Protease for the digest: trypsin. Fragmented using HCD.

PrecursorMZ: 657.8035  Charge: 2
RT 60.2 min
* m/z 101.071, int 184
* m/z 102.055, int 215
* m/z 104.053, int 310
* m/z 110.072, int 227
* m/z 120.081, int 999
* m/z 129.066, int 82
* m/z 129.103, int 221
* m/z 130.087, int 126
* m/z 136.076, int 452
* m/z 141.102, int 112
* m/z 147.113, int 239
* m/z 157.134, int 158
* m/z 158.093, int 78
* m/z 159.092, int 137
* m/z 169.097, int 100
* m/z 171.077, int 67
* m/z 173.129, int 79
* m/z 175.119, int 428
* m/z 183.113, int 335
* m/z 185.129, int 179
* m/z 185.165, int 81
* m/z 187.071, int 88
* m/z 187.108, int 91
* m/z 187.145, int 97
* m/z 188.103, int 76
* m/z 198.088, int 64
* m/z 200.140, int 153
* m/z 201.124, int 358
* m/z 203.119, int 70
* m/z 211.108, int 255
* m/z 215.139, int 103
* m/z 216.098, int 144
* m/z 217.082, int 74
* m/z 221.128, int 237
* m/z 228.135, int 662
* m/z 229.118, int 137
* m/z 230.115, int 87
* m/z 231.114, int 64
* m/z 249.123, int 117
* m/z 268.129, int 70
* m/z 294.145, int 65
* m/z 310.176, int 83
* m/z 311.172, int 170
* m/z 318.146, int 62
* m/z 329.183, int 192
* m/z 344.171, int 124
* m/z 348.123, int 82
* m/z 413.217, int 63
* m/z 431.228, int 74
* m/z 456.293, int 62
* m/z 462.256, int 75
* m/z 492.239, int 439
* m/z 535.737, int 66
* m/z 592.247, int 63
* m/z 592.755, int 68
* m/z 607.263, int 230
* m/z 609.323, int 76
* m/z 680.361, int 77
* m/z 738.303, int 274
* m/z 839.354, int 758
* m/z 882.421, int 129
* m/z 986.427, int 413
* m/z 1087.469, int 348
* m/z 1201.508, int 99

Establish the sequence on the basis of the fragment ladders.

Precursor: m/z 657.8035; charge: 2+; neutral mass: 1313.592 Da.

From the C-terminus, the y series, with water plus one proton (19.018) as its origin:
y1 175.119: +156.101 = R
y3 492.239: +317.120 = a gap that may be M + W (this step gives no order)
y4 607.263: +115.024 = D
y5 738.303: +131.040 = M
y6 839.354: +101.051 = T
y7 986.427: +147.073 = F
y8 1087.469: +101.042 = T
y9 1201.508: +114.039 = N
Taking the last y ion from MH+ leaves 113.09 = L/I

b-ion series, N-terminus onward, starting at 1.007 (a proton):
b2 228.135: +227.128 = a gap that may be A + R, or L/I + N, or Q + V (this step gives no order)
b3 329.183: +101.048 = T

The steps fix LNTFTMD[317.120 Da]R, where a mass stands for residues that they leave open. Any L could be I.

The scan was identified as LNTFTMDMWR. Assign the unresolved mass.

- MW: calculated 317.120, observed 317.120
Whole peptide: calculated 1313.590 Da, measured 1313.592.

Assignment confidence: 99%
Assigned peaks:
* 175.12 = y1
* 492.24 = y3
* 607.26 = y4
* 738.30 = y5
* 839.35 = y6
* 986.43 = y7
* 1087.47 = y8
* 1201.51 = y9
* 228.14 = b2
* 329.18 = b3
* 158.09 = y1-NH3
* 344.17 = y2-NH3
* 592.25 = y9-H2O++
* 592.76 = y9-NH3++
* 211.11 = b2-NH3
* 311.17 = b3-H2O
* 200.14 = a2
* 188.10 = int(NT-CO)
* 198.09 = int(NT-H2O)
* 216.10 = int(NT)
* 221.13 = int(TF-CO)
* 231.11 = int(TF-H2O)
* 249.12 = int(TF)
* 348.12 = int(TMD)
* 104.05 = M immonium
* 120.08 = F immonium
* 159.09 = W immonium
Likely also present: DLANQTGEEMSDAFESVK (3+), giving y1 147.11, b2 229.12, y4 462.26, y5 609.32, y6 680.36, y8 882.42